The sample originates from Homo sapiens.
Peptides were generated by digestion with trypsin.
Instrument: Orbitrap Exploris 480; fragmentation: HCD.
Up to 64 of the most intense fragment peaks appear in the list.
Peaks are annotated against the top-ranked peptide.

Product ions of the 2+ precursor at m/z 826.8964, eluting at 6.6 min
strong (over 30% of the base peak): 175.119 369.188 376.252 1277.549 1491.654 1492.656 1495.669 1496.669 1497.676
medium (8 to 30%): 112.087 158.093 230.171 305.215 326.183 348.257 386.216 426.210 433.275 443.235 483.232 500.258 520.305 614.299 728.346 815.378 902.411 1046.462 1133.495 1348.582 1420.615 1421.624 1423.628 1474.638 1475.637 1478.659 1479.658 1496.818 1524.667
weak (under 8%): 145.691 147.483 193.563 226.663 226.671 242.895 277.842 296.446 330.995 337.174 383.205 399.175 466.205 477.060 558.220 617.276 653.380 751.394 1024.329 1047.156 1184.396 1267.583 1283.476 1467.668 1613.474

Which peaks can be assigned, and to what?
m/z 175.119: y1
m/z 369.188: y4-17
m/z 376.252: b1
m/z 1277.549: y17
m/z 1133.495: y15
m/z 386.216: y4
m/z 348.257: a1
m/z 305.215: intact tag
m/z 728.346: y10
m/z 112.087: immonium R-17
m/z 815.378: y11
m/z 500.258: y6
m/z 158.093: y1-17
m/z 426.210: y5-17
m/z 902.411: y12
m/z 614.299: y8
m/z 1046.462: y14
m/z 433.275: b2
m/z 443.235: y5
m/z 520.305: b3
m/z 483.232: y6-17
m/z 1267.583: b14
m/z 751.394: b6

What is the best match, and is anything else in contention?
(+304.21)-AGSSGSSSGGGGGGPGGR, 0.99

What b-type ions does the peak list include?
b1, b2, b3, b6 and b14.

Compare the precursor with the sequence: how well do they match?
Theory gives m/z 826.8990; the error is then -3.2 ppm.

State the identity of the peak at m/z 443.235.
The identity of the m/z 443.235 peak is y5: the last 5 residues (GPGGR), charge 1+.

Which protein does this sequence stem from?
Protein PRRC2A (PRRC2A, P48634), residues 1405 to 1422.